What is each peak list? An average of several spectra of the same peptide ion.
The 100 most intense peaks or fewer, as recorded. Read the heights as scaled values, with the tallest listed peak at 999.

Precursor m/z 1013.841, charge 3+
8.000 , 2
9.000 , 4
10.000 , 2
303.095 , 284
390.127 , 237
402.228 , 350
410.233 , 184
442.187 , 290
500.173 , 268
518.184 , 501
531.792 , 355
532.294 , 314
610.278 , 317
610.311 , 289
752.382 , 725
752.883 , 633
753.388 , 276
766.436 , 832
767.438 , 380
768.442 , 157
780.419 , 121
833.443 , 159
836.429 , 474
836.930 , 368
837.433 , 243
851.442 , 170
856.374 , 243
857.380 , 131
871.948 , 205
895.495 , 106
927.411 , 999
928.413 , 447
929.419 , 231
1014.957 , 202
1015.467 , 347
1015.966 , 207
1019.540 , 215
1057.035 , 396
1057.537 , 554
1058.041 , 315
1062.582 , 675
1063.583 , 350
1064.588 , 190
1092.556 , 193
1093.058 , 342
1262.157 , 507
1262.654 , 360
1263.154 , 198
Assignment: (ac)-MESQPLQAPTATAPAPGSAEPAGAPPAVTPGK [90%]
Chemical formula: C132H211N35O45S
Calculated mass: 3038.5019 Da
Share of listed intensity explained: 79%
Bonds covered: 11 of 31
Order not fixed by the main ion series: M1-E2, P5-Q7, P9-T12, P14-A15, P16-E20, P21-A24, P25-V28, T29-K32
Interpreted peaks: b2 = 303.095, b3 = 390.127, y4 = 402.228, y9-H2O++ = 410.233, internal ESQP = 442.187, b4-H2O = 500.173, b4 = 518.184, y12++ = 531.792, y12++ isotope = 532.294, y17++ = 752.382, y17++ isotope = 752.883, y17++ 2nd isotope = 753.388, y8 = 766.436, y8 isotope = 767.438, y8 2nd isotope = 768.442, y19++ = 836.429, y19++ isotope = 836.930, y19++ 2nd isotope = 837.433, b7 = 856.374, b7 isotope = 857.380, y20++ = 871.948, b8 = 927.411, b8 isotope = 928.413, b8 2nd isotope = 929.419, y24++ = 1057.035, y24++ isotope = 1057.537, y24++ 2nd isotope = 1058.041, y12 = 1062.582, y12 isotope = 1063.583, y12 2nd isotope = 1064.588, y25++ = 1092.556, y25++ isotope = 1093.058

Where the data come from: Sample: Zea mays. Fragmented by CID.